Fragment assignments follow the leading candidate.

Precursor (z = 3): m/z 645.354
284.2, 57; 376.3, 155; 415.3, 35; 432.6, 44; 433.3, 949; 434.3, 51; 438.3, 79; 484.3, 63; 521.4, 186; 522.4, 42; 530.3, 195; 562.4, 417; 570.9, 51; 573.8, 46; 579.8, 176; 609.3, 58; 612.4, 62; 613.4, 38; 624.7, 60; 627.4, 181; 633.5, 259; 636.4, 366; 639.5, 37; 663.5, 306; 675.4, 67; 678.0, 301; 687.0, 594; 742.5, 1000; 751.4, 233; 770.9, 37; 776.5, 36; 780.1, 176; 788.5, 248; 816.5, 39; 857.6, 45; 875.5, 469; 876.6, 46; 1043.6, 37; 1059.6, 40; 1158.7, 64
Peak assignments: 376.3 [y1 +K[TMT6plex]]; 433.3 [y2 +G]; 562.4 [y3 +E]; 663.5 [y4 +T]; 776.5 [y5 +L]; 1059.6 [y8 +PAD]; 530.3 [y8++]; 573.8 [y9++ +S]; 675.4 [b4]; 875.5 [b6 +LS]; 1043.6 [b8 +PA]; 1158.7 [b9 +D]; 579.8 [b9++]; 636.4 [b10++ +L]; 687.0 [b11++ +T]; 751.4 [b12++ +E]; 780.1 [b13++ +G]; 415.3 [y2-H2O]; 521.4 [y8-H2O++]; 857.6 [b6-H2O]; 570.9 [b9-H2O++]; 627.4 [b10-H2O++]; 678.0 [b11-H2O++]; 742.5 [b12-H2O++]; 770.9 [b13-H2O++]; 788.5 [b5 or y13++]; 639.5 [parent-H2O+++]; 434.3 [y2 isotope]; 876.6 [b6 isotope]
Suggested sequence: [TMT6plex]-ESTQLSPADLTEGK[TMT6plex]
Confidence: 0.99
Formula: C77[13C]8H142N18[15N]2O30
Theoretical neutral mass: 1933.0410 Da
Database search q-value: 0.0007
Source protein: RNA cytosine C(5)-methyltransferase NSUN2 (NSUN2, Q08J23)
Position in protein: 451-464

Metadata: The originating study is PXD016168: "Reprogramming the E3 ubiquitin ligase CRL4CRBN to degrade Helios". This sample is of Homo sapiens origin. Sample conditions: run type: fraction series; strain: Jurkat; material: cells; health: T-cell acute lymphoblastic leukemia cell line; time: 4 hours; tmt channels: vehicle (DMSO) x3, ALV1 1 µM, ALV2 1 µM; fraction: 13. Peptides were produced with trypsin as the protease. Acquisition details: instrument Orbitrap Fusion Lumos, fragmentation CID. Fragment m/z values are accurate only to about 0.5.